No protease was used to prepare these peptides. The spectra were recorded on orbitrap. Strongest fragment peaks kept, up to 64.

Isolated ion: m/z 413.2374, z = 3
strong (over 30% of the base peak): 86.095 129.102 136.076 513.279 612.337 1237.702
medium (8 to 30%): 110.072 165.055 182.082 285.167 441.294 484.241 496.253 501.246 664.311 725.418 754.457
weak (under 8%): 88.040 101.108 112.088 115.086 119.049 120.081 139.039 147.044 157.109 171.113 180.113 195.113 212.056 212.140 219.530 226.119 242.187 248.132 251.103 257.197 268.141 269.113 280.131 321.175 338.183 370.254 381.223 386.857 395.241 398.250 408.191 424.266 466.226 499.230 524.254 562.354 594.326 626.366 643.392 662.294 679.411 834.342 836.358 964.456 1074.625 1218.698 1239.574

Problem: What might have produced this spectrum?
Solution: RQLDIKKSSY [almost certain]

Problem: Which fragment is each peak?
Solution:
imm L/I	86.10
imm D	88.04
imm K	101.11
imm R-NH3	112.09
imm Y	136.08
y_1	182.08
int(IK)	242.19
y_2-H2O	251.10
int(KK)	257.20
b_2-NH3	268.14
y_2	269.11
b_2	285.17
a_3	370.25
b_3-NH3	381.22
b_3	398.25
y_4-H2O	466.23
y_4	484.24
b_4-NH3	496.25
b_4	513.28
y_5-H2O	594.33
y_5	612.34
b_5	626.37
y_6	725.42
b_6	754.46
Probable co-eluting peptide: KM(ox)KGDYYRY [z=3] - y_2 338.18, y_3 501.25, y_4 664.31, y_6 836.36, y_7 964.46